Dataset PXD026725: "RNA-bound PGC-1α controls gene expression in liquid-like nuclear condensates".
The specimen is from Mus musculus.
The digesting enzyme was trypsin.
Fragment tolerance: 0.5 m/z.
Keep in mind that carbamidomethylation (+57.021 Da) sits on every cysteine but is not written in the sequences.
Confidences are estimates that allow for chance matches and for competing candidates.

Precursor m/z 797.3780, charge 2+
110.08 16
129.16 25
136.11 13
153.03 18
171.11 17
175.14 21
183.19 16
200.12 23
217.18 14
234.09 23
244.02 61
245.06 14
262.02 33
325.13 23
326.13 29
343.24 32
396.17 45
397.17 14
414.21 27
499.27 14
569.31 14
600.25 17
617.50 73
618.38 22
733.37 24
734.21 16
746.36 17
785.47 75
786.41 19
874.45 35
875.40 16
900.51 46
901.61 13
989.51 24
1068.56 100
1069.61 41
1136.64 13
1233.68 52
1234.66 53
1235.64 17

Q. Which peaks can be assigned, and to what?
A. 175.14 [y1] | 746.36 [y6] | 874.45 [y7] | 989.51 [y8] | 1136.64 [y9] | 1233.68 [y10] | 262.02 [b2] | 499.27 [y4-NH3] | 600.25 [y5-NH3] | 244.02 [b2-H2O] | 343.24 [b3-H2O] | 234.09 [a2] | 617.50 [y10++ or y5] | 110.08 [immonium H] | 875.40 [y7 iso1]

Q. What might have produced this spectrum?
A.
1. CTVPFDKETGFHR (firm, 99%)

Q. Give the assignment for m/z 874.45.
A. The signal at m/z 874.45 is annotated y7: the last 7 residues (KETGFHR), charge 1+.

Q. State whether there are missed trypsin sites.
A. The count is 1, after K7.

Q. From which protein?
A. SRA stem-loop-interacting RNA-binding protein, mitochondrial (Slirp, Q9D8T7), residues 48 to 60.